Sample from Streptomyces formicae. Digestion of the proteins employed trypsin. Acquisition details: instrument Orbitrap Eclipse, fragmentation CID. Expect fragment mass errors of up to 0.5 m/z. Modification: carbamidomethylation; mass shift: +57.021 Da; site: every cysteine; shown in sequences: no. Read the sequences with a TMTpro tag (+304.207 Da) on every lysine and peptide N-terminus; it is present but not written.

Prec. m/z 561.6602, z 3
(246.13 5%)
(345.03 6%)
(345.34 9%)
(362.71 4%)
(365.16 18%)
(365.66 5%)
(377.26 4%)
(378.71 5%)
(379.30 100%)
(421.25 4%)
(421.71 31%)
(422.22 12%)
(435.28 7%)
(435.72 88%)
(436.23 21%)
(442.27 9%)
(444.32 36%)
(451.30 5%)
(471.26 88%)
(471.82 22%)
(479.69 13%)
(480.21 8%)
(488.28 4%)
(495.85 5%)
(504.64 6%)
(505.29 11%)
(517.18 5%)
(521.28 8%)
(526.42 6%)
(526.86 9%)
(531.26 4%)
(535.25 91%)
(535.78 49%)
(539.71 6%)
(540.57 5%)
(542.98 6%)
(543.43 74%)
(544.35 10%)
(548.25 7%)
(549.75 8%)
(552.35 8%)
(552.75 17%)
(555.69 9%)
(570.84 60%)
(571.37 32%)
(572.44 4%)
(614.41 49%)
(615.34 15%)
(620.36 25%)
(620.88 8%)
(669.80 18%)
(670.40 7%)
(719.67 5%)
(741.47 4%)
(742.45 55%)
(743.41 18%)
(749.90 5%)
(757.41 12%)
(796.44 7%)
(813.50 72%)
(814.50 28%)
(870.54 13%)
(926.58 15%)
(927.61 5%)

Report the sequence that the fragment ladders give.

Neutral precursor mass: 1681.959 Da, from m/z 561.6602 at charge 3+.

y series, read from the C-terminus, starting from water plus a proton (19.018):
y2 246.13: +227.11 = possibly A + R, or L/I + N, or Q + V
y3 345.34: +99.21 = V
y4 444.32: +98.98 = V
y5 543.43: +99.11 = V
y6 614.41: +70.98 = A
y7 742.45: +128.04 = Q
y8 813.50: +71.05 = A
y9 926.58: +113.08 = L/I
Delta mass, final y ion to intact peptide (MH+): 756.39 = residues not identified by this step

b series read N-terminus first; origin at a proton (1.007):
b1 442.27: +441.26 = H with the terminal +304.21
b2 571.37: +129.10 = E
b3 757.41: +186.04 = W
b4 870.54: +113.13 = L/I

Result: HEWLAQAVVV(227.11 Da), incomplete where a mass is shown. Leu and Ile weigh the same, so both are written L.

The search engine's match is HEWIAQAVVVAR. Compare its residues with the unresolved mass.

- AR: calculated 227.138, observed 227.11
Calculated mass 1681.959 Da; observed 1681.959 Da.

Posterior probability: 99%
Fragment ions: 246.13 -> y2, 345.34 -> y3, 379.30 -> b3++, 435.72 -> b4++, 442.27 -> b1, 444.32 -> y4, 471.26 -> b5++, 535.25 -> b6++, 543.43 -> y5, 544.35 -> y5 13C, 555.69 -> precursor-H2O+++, 570.84 -> b7++, 571.37 -> b2, 572.44 -> b2 13C, 614.41 -> y6, 615.34 -> y6 13C, 620.36 -> b8++, 669.80 -> b9++, 719.67 -> b10++, 742.45 -> y7, 743.41 -> y7 13C, 757.41 -> b3, 796.44 -> y8-NH3, 813.50 -> y8, 814.50 -> y8 13C, 870.54 -> b4, 926.58 -> y9, 927.61 -> y9 13C